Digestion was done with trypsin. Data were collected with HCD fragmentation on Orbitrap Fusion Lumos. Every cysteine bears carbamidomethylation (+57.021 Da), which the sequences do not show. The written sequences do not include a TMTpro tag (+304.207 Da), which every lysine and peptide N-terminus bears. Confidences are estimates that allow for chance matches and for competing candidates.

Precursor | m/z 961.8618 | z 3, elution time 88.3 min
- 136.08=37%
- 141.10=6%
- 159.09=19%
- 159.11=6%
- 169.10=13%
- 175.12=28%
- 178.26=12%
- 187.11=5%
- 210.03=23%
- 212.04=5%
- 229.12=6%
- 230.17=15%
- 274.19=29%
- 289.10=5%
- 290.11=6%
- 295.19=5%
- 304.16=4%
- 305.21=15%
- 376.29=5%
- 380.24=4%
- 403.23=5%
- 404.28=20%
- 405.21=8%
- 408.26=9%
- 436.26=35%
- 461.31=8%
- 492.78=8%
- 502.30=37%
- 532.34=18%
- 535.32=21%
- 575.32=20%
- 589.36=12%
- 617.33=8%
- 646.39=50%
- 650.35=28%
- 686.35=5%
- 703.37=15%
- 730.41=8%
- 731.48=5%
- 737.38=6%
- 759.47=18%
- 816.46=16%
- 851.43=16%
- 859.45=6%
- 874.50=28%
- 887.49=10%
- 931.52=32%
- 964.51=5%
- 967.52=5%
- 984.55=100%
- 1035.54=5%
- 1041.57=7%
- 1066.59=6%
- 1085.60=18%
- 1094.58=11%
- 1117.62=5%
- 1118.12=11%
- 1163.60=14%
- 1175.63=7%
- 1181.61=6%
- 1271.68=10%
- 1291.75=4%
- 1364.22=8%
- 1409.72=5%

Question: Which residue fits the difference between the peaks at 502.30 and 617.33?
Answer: The separation is 115.03, consistent with aspartate (D) at residue mass 115.03.

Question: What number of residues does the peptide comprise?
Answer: 20 residues long.

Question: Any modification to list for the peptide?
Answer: Yes. To report: deamidation on N3.

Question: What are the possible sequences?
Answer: MVN(deam)SNLASVEELKEIDVEVR
Est. probability: 99%

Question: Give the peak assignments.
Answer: 175.12: y1 +R, 274.19: y2 +V, 403.23: y3 +E, 502.30: y4 +V, 617.33: y5 +D, 730.41: y6 +I, 859.45: y7 +E, 1291.75: y8 +K, 646.39: y8++, 1117.62: y17++, 436.26: b1 +M, 535.32: b2 +V, 650.35: b3 +N(deam), 737.38: b4 +S, 851.43: b5 +N, 964.51: b6 +L, 1035.54: b7 +A, 408.26: a1, 305.21: whole tag, 1118.12: y17++ M+1

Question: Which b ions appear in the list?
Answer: b1, b2, b3, b4, b5, b6 and b7.

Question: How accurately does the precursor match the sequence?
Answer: The calculated m/z is 961.8591, so the error is +2.8 ppm.